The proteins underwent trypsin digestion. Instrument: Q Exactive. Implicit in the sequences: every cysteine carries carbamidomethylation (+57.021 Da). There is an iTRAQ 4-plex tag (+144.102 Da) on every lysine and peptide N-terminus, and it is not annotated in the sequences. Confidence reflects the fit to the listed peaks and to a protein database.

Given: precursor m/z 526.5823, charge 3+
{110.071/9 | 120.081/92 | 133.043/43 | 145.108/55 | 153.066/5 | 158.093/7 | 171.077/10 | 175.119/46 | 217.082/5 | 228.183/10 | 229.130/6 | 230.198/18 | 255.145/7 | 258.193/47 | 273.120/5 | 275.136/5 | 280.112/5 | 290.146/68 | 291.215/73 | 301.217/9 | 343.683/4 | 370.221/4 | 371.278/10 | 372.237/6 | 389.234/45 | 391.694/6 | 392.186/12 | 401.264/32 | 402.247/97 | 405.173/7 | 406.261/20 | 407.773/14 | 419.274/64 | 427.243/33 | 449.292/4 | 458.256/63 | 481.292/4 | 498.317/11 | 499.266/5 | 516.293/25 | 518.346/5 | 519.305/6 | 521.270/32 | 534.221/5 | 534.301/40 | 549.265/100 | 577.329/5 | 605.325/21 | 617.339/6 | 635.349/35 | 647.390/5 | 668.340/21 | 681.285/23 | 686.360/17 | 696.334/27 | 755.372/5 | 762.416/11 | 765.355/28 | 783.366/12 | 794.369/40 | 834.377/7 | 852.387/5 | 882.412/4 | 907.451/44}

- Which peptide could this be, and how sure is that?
  LMCFSCTDQK
Certainty: 0.99

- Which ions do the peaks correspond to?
  291.215 is y1; 419.274 is y2; 534.301 is y3; 635.349 is y4; 882.412 is y6; 258.193 is b1; 389.234 is b2; 549.265 is b3; 696.334 is b4; 783.366 is b5; 401.264 is y2-H2O; 402.247 is y2-NH3; 516.293 is y3-H2O; 617.339 is y4-H2O; 765.355 is b5-H2O; 230.198 is a1; 521.270 is a3; 668.340 is a4; 755.372 is a5; 217.082 is int(TD); 120.081 is immonium F; 133.043 is immonium C(cam); 145.108 is intact tag

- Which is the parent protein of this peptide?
  Lymphocyte antigen 6E (Ly6e, Q64253), residues 27 to 36.